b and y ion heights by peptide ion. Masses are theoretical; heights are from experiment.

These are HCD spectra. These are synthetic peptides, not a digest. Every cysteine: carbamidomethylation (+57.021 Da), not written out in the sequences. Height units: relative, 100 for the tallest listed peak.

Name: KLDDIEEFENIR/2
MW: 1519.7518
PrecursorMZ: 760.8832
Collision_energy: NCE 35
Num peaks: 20
175.119 37 y1
242.186 19 b2
288.203 11 y2
357.213 35 b3
402.246 30 y3
472.240 34 b4
531.289 17 y4
585.324 9 b5
678.357 48 y5
714.367 6 b6
807.400 55 y6
843.409 4 b7
936.442 100 y7
990.478 3 b8
1049.526 65 y8
1119.520 3 b9
1164.553 49 y9
1233.563 2 b10
1279.580 99 y10
1392.664 46 y11

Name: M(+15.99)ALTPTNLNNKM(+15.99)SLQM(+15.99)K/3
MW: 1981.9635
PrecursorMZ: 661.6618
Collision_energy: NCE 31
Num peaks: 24
147.113 11 y1
219.080 100 b2
294.148 26 y2
332.164 63 b3
422.207 7 y3
433.212 15 b4
506.252 4 y8²⁺
535.291 3 y4
563.273 4 y9²⁺
619.815 3 y10²⁺
622.323 11 y5
676.837 12 y11²⁺
727.361 12 y12²⁺
769.358 11 y6
775.887 80 y13²⁺
826.411 44 y14²⁺
882.953 15 y15²⁺
897.453 7 y7
918.471 3 y16²⁺
1011.496 5 y8
1125.539 12 y9
1238.623 2 y10
1352.666 3 y11
1550.766 3 y13

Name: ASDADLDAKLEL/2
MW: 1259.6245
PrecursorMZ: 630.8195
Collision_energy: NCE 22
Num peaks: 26
132.102 35 y1
159.076 24 b2
261.145 18 y2
274.103 41 b3
345.140 34 b4
374.229 10 y3
444.209 4 b9²⁺
460.167 41 b5
500.751 10 b10²⁺
502.324 18 y4
551.785 22 y10²⁺
565.272 100 b11²⁺
573.251 28 b6
573.361 28 y5
595.301 18 y11²⁺
688.278 14 b7
688.388 71 y6
759.316 17 b8
801.472 51 y7
887.411 24 b9
916.499 72 y8
987.536 28 y9
1000.495 51 b10
1102.563 33 y10
1129.537 54 b11
1189.595 2 y11

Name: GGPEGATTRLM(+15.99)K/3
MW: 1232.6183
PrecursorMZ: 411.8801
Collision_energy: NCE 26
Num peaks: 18
115.050 13 b2
147.113 8 y1
212.103 7 b3
294.148 2 y2
332.694 1 y5²⁺
341.146 6 b4
383.218 12 y6²⁺
407.232 2 y3
418.737 10 y7²⁺
447.247 100 y8²⁺
511.769 67 y9²⁺
560.295 50 y10²⁺
563.333 1 y4
664.381 6 y5
765.429 12 y6
836.466 2 y7
893.487 9 y8
1022.530 2 y9

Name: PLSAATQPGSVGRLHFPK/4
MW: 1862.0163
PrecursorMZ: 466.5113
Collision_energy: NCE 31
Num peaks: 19
147.113 11 y1
211.144 8 b2
244.166 42 y2
298.176 8 b3
369.213 15 b4
391.234 7 y3
398.896 29 y11³⁺
427.753 3 y7²⁺
440.250 23 b5
477.288 3 y8²⁺
520.804 6 y9²⁺
528.293 2 y4
541.298 8 b6
549.314 20 y10²⁺
589.328 7 y17³⁺
597.841 100 y11²⁺
669.357 2 b7
854.500 4 y7
1097.621 2 y10

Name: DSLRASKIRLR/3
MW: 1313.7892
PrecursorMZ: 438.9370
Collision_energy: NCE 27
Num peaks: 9
175.119 100 y1
203.066 31 b2
288.203 33 y2
386.761 11 y6²⁺
422.280 69 y7²⁺
436.253 27 b8²⁺
514.304 60 b9²⁺
570.846 87 b10²⁺
758.416 25 b7

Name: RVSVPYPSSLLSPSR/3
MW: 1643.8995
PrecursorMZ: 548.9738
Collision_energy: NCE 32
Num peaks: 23
175.119 5 y1
180.106 1 y3²⁺
270.169 12 b5²⁺
343.209 1 b3
351.700 2 b6²⁺
359.204 15 y3
400.227 5 b7²⁺
442.277 72 b4
443.743 1 b8²⁺
446.236 45 y4
472.264 13 y9²⁺
539.330 3 b5
559.320 53 y5
602.322 2 y11²⁺
672.404 13 y6
702.393 100 b6
759.436 27 y7
846.468 27 y8
886.478 3 b8
943.521 33 y9
973.510 11 b9
1086.594 6 b10
1106.584 1 y10

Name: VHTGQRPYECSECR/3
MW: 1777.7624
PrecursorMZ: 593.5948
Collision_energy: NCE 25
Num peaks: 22
175.119 1 y1
237.135 35 b2
335.150 4 y2
338.182 5 b3
340.185 1 b6²⁺
356.131 1 y5²⁺
395.204 1 b4
523.262 1 b5
534.765 1 b9²⁺
550.710 1 y8²⁺
551.224 1 y4
614.780 1 b10²⁺
628.761 1 y9²⁺
658.296 1 b11²⁺
692.790 1 y10²⁺
711.255 1 y5
721.301 18 y11²⁺
722.817 3 b12²⁺
771.825 100 y12²⁺
802.833 1 b13²⁺
840.354 1 y13²⁺
1100.414 1 y8

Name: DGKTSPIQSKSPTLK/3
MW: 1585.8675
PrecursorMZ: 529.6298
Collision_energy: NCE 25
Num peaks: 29
147.113 39 y1
260.197 9 y2
293.645 50 b6²⁺
301.151 11 b3
337.216 4 y6²⁺
350.187 12 b7²⁺
380.732 14 y7²⁺
402.198 9 b4
414.217 18 b8²⁺
444.761 24 y8²⁺
457.733 4 b9²⁺
458.297 9 y4
489.230 21 b5
501.303 4 y9²⁺
521.780 8 b10²⁺
545.329 37 y5
549.830 33 y10²⁺
565.296 8 b11²⁺
586.283 18 b6
593.346 34 y11²⁺
643.869 100 y12²⁺
664.346 16 b13²⁺
673.424 13 y6
699.367 45 b7
720.888 28 b14²⁺
736.428 5 y14²⁺
760.456 58 y7
827.426 8 b8
888.515 29 y8

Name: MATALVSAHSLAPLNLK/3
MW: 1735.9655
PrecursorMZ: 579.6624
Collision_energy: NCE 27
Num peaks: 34
147.113 3 y1
203.085 30 b2
260.197 2 y2
292.692 1 y5²⁺
304.133 9 b3
328.211 1 y6²⁺
374.240 2 y3
375.170 3 b4
441.729 1 b9²⁺
485.245 1 b10²⁺
487.324 1 y4
488.254 2 b5
496.798 7 y9²⁺
532.317 3 y10²⁺
541.787 1 b11²⁺
575.833 18 y11²⁺
577.305 1 b12²⁺
584.377 14 y5
587.322 1 b6
625.367 37 y12²⁺
655.414 9 y6
681.909 45 y13²⁺
717.427 37 y14²⁺
739.395 1 b15²⁺
767.951 100 y15²⁺
803.470 45 y16²⁺
855.530 10 y8
992.589 5 y9
1063.626 2 y10
1082.566 1 b11
1150.658 5 y11
1153.603 1 b12
1249.726 1 y12
1362.810 1 y13

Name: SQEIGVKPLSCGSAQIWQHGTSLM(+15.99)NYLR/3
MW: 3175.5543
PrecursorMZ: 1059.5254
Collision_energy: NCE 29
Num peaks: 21
175.119 25 y1
216.098 57 b2
345.140 100 b3
458.225 18 b4
515.246 43 b5
604.298 36 y10²⁺
614.314 34 b6
742.409 12 b7
761.367 16 y12²⁺
771.883 25 b15²⁺
825.429 12 y6
828.425 13 b16²⁺
912.461 13 y7
1013.508 14 y8
1070.530 68 y9
1199.609 14 b11
1207.589 32 y10
1218.083 65 y21²⁺
1282.131 22 y22²⁺
1335.647 20 y11
1521.727 24 y12

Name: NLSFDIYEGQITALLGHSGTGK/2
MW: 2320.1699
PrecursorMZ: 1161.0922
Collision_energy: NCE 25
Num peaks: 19
228.134 43 b2
315.166 24 b3
449.235 42 y5
577.262 36 b5
643.316 58 y7
690.346 48 b6
756.400 37 y8
869.484 63 y9
872.965 40 y17²⁺
930.479 28 y18²⁺
940.521 42 y10
1041.569 71 y11
1047.529 74 y20²⁺
1088.039 24 b21²⁺
1339.733 100 y14
1468.775 62 y15
1631.839 67 y16
1678.869 25 b15
1744.923 27 y17